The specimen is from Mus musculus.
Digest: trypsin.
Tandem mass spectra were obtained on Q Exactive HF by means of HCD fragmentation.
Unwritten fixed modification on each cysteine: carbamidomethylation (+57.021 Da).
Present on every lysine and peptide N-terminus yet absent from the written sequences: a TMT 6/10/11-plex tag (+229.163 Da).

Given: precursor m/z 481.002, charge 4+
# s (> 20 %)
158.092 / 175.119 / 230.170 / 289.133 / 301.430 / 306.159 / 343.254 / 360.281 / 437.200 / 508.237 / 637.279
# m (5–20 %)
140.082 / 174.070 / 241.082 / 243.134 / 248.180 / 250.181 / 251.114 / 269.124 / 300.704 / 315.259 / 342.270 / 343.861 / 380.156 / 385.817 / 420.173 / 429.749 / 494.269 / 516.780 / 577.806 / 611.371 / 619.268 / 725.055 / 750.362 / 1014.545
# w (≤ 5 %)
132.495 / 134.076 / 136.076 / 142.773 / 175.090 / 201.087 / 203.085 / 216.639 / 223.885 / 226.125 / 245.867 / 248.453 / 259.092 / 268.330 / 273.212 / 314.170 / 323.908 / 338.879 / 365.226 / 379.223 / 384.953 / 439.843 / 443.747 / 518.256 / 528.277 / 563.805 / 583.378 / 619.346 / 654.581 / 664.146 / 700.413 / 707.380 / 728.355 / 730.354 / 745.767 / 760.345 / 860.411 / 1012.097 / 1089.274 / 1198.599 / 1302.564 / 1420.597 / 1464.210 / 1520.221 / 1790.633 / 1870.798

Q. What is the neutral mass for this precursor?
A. Result 1919.979 Da; calc: (m/z − 1.00728) × 4.

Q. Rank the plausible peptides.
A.
- LREEEERLEAMMR (near certain)

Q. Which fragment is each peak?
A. y1 (175.12), y2 (306.16), y3 (437.20), y4 (508.24), y5 (637.28), y6 (750.36), y8^2+ (518.26), b1 (343.25), b2^2+ (250.18), b4^2+ (379.22), b5^2+ (443.75), b9^2+ (707.38), y1-NH3 (158.09), y2-NH3 (289.13), y3-NH3 (420.17), y5-H2O (619.27), b3-NH3 (611.37), b7-NH3^2+ (577.81), a1 (315.26), internal AM-CO (175.09), internal EA (201.09), internal AM (203.09), internal EE-H2O (241.08), internal LE (243.13), internal EE (259.09), internal LEA (314.17), internal EERL (528.28), cleaved tag (230.17)

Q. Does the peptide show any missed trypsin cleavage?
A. 2 skipped, after R2 and R7.

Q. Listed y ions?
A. y1, y2, y3, y4, y5, y6 and y8.